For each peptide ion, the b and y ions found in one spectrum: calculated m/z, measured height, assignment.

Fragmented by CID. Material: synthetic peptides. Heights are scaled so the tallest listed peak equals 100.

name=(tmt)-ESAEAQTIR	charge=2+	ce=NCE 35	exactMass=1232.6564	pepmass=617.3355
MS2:
175.119 / 4 = y(1)
288.203 / 5 = y(2)
359.213 / 31 = b(1)
389.251 / 5 = y(3)
446.245 / 16 = b(2)
517.282 / 31 = b(3)
588.346 / 91 = y(5)
646.325 / 100 = b(4)
717.362 / 48 = b(5)
788.426 / 18 = y(7)
845.420 / 45 = b(6)
875.458 / 72 = y(8)
946.468 / 39 = b(7)
1059.552 / 20 = b(8)
//

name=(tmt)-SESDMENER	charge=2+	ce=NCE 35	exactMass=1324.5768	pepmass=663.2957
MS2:
304.162 / 3 = y(2)
317.202 / 5 = b(1)
418.204 / 22 = y(3)
446.245 / 11 = b(2)
505.198 / 2 = y(8) 2+
533.277 / 4 = b(3)
547.247 / 3 = y(4)
648.304 / 100 = b(4)
678.288 / 75 = y(5)
779.344 / 11 = b(5)
793.315 / 2 = y(6)
880.346 / 20 = y(7)
908.387 / 28 = b(6)
1009.389 / 4 = y(8)
1022.430 / 9 = b(7)
1151.472 / 17 = b(8)
//

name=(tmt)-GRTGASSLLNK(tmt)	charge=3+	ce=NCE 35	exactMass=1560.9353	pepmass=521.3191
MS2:
188.642 / 3 = y(1) 2+
222.150 / 2 = b(2) 2+
272.674 / 3 = b(3) 2+
287.192 / 2 = b(1)
301.185 / 3 = b(4) 2+
302.205 / 4 = y(3) 2+
336.703 / 5 = b(5) 2+
358.747 / 1 = y(4) 2+
376.276 / 43 = y(1)
380.219 / 14 = b(6) 2+
402.263 / 3 = y(5) 2+
423.735 / 40 = b(7) 2+
443.293 / 2 = b(2)
480.277 / 33 = b(8) 2+
481.298 / 46 = y(7) 2+
490.319 / 100 = y(2)
509.808 / 22 = y(8) 2+
536.819 / 57 = b(9) 2+
544.340 / 4 = b(3)
560.332 / 1 = y(9) 2+
593.841 / 45 = b(10) 2+
601.362 / 4 = b(4)
603.403 / 87 = y(3)
638.383 / 3 = y(10) 2+
672.399 / 3 = b(5)
716.487 / 12 = y(4)
803.519 / 6 = y(5)
846.463 / 6 = b(7)
890.551 / 2 = y(6)
959.547 / 7 = b(8)
961.588 / 2 = y(7)
1072.631 / 1 = b(9)
//

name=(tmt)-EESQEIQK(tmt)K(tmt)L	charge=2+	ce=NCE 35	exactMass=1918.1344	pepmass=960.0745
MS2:
359.213 / 7 = b(1)
488.255 / 18 = b(2)
489.360 / 14 = y(2)
544.384 / 7 = y(5) 2+
575.287 / 6 = b(3)
608.905 / 3 = y(6) 2+
672.934 / 3 = y(7) 2+
703.346 / 14 = b(4)
715.898 / 7 = b(8) 2+
716.450 / 34 = y(8) 2+
780.972 / 29 = y(9) 2+
832.389 / 37 = b(5)
846.618 / 23 = y(3)
894.527 / 100 = b(9) 2+
945.473 / 21 = b(6)
974.676 / 19 = y(4)
1073.531 / 15 = b(7)
1087.760 / 27 = y(5)
1216.803 / 12 = y(6)
1344.861 / 5 = y(7)
1430.789 / 11 = b(8)
1431.894 / 24 = y(8)
1560.936 / 9 = y(9)
//

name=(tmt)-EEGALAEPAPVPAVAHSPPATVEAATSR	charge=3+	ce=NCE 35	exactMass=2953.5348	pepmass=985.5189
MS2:
359.213 / 4 = b(1)
488.255 / 4 = b(2)
505.273 / 6 = y(5)
545.277 / 7 = b(3)
550.291 / 11 = y(11) 2+
593.807 / 2 = y(12) 2+
616.314 / 7 = b(4)
634.315 / 4 = y(6)
662.336 / 8 = y(13) 2+
697.855 / 2 = y(14) 2+
729.398 / 25 = b(5)
733.384 / 3 = y(7)
747.389 / 2 = y(15) 2+
800.435 / 14 = b(6)
831.434 / 32 = y(17) 2+
834.432 / 6 = y(8)
880.968 / 1 = y(18) 2+
884.975 / 32 = b(16) 2+
905.469 / 7 = y(9)
928.491 / 86 = b(17) 2+
929.478 / 82 = b(7)
965.013 / 7 = y(20) 2+
977.018 / 2 = b(18) 2+
1002.521 / 6 = y(10)
1013.539 / 25 = y(21) 2+
1025.544 / 1 = b(19) 2+
1026.531 / 3 = b(8)
1061.062 / 1 = b(20) 2+
1078.061 / 3 = y(22) 2+
1097.568 / 26 = b(9)
1099.574 / 100 = y(11)
1111.586 / 2 = b(21) 2+
1113.579 / 11 = y(23) 2+
1161.121 / 2 = b(22) 2+
1170.121 / 6 = y(24) 2+
1186.606 / 42 = y(12)
1194.620 / 2 = b(10)
1205.640 / 3 = y(25) 2+
1225.642 / 9 = b(23) 2+
1234.151 / 7 = y(26) 2+
1293.689 / 42 = b(11)
1296.679 / 3 = b(25) 2+
1298.672 / 4 = y(27) 2+
1323.665 / 19 = y(13)
1390.742 / 4 = b(12)
1394.702 / 9 = y(14)
1461.779 / 3 = b(13)
1493.771 / 3 = y(15)
1560.847 / 6 = b(14)
1564.808 / 2 = y(16)
1631.884 / 17 = b(15)
1661.861 / 8 = y(17)
1857.982 / 1 = y(19)
//

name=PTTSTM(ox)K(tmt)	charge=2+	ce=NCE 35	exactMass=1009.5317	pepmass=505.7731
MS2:
199.108 / 16 = b(2)
300.155 / 10 = b(3)
356.199 / 11 = y(4) 2+
376.276 / 54 = y(1)
387.187 / 13 = b(4)
406.723 / 35 = y(5) 2+
457.247 / 38 = y(6) 2+
488.235 / 100 = b(5)
523.311 / 68 = y(2)
624.359 / 51 = y(3)
635.271 / 15 = b(6)
711.391 / 56 = y(4)
812.439 / 77 = y(5)
913.486 / 10 = y(6)
//

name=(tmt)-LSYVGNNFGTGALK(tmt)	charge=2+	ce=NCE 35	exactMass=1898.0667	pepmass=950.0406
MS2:
343.254 / 20 = b(1)
376.276 / 41 = y(1)
430.286 / 31 = b(2)
489.360 / 27 = y(2)
560.397 / 11 = y(3)
575.825 / 15 = y(9) 2+
593.350 / 64 = b(3)
617.418 / 31 = y(4)
692.418 / 69 = b(4)
718.466 / 18 = y(5)
749.440 / 19 = b(5)
775.488 / 53 = y(6)
778.917 / 1 = y(13) 2+
863.482 / 27 = b(6)
922.556 / 35 = y(7)
977.525 / 30 = b(7)
1036.599 / 25 = y(8)
1124.594 / 29 = b(8)
1150.642 / 18 = y(9)
1181.615 / 12 = b(9)
1207.663 / 100 = y(10)
1282.663 / 16 = b(10)
1306.732 / 39 = y(11)
1339.684 / 8 = b(11)
1410.721 / 24 = b(12)
1469.795 / 19 = y(12)
1523.806 / 35 = b(13)
1556.827 / 41 = y(13)
//

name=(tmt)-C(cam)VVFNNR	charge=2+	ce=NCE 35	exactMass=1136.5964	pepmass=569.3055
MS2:
175.119 / 9 = y(1)
289.162 / 4 = y(2)
390.201 / 55 = b(1)
403.205 / 6 = y(3)
489.269 / 58 = b(2)
550.273 / 22 = y(4)
588.338 / 100 = b(3)
649.342 / 41 = y(5)
735.406 / 49 = b(4)
748.410 / 52 = y(6)
849.449 / 33 = b(5)
963.492 / 30 = b(6)
//